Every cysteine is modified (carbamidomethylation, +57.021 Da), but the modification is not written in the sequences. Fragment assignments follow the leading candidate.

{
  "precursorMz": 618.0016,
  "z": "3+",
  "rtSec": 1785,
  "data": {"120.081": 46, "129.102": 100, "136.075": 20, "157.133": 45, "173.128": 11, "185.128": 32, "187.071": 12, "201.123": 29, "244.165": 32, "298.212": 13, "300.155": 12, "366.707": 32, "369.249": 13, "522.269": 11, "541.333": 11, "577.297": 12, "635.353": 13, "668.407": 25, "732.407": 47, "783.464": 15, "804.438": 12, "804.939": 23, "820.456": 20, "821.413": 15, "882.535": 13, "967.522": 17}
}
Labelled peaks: Y immonium = 136.08, a2 = 157.13, b2 = 185.13, b3 = 298.21, y6^2+ = 366.71, b4 = 369.25, y4 = 522.27, y5 = 635.35, y6-CH4SO = 668.41, y6 = 732.41
Best hit: AIIALTESGYTPLIM[Oxidation]SR
Estimated confidence: 0.85
Other candidates: another sequence or form (0.15)
Molecular formula: C82H138N20O26S; Mass error: +1.0 ppm; Bond coverage: 6 of 16; Neutral mass: 1850.983 Da
Likely interfering peptide: LKGELLEVFSVDKFPK [z=3] - y2 = 244.17, b5 = 541.33, b7 = 783.46, y7 = 820.46, y8 = 967.52

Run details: Recorded for this sample: material: biological traces on historical clothing; extract: SDS-PAGE single band, trypsin digest. Proteins were proteolysed with trypsin. Mass spectrometer: Orbitrap Astral.